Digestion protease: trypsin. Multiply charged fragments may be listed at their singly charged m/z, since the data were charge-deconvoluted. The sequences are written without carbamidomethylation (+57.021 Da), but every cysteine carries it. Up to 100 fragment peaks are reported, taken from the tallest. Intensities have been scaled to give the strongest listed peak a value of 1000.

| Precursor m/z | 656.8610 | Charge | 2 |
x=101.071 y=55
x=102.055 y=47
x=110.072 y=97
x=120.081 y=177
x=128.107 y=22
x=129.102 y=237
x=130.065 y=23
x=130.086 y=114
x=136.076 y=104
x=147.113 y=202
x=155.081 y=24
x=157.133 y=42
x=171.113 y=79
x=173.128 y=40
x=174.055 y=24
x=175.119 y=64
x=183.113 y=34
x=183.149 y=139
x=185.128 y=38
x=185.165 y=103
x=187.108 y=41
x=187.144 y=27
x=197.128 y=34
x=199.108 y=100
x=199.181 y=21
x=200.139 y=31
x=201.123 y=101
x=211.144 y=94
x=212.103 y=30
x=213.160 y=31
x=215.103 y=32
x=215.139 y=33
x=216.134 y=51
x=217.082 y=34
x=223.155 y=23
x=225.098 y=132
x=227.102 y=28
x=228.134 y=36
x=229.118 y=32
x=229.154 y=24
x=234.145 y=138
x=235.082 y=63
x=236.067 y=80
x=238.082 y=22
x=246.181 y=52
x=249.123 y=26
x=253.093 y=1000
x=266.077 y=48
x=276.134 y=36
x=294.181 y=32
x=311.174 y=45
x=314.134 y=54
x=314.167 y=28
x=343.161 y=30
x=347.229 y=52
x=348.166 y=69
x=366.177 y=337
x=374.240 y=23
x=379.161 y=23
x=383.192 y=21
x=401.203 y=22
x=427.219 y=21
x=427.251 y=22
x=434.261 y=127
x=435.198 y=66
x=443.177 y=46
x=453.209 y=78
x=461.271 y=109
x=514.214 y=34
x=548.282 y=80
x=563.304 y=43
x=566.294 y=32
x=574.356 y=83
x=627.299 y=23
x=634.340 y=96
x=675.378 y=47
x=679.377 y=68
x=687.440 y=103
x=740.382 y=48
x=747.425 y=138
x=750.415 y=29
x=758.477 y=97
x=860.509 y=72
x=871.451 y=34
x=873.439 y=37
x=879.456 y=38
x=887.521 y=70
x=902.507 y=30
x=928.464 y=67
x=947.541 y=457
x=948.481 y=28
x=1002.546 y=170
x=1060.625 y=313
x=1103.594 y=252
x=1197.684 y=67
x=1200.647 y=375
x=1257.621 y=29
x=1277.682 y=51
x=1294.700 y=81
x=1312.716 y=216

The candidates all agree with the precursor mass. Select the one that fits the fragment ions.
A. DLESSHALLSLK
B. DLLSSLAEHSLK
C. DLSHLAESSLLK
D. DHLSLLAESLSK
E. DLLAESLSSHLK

D. Matches among the b and y ions: 4 for A, 4 for B, 7 for C, 18 for D and 3 for E.

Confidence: very high
Peak identities:
102.055: imm E
110.072: imm H
129.102: y1-H2O
130.086: y1-NH3
147.113: y1
157.133: int(LA-CO)
173.128: int(LS-CO)
183.113: int(LS-H2O)
185.128: int(LA)
201.123: int(LS)
216.134: y2-H2O
217.082: int(ES)
225.098: a2
234.145: y2
235.082: b2-H2O
253.093: b2
347.229: y3
348.166: b3-H2O
366.177: b3
401.203: int(LAES)
434.261: y4
435.198: b4-H2O
453.209: b4
548.282: b5-H2O
563.304: y5
566.294: b5
634.340: y6
679.377: b6
747.425: y7
750.415: b7
860.509: y8
879.456: b8
947.541: y9
948.481: b9-H2O
1060.625: y10
1197.684: y11
1312.716: precursor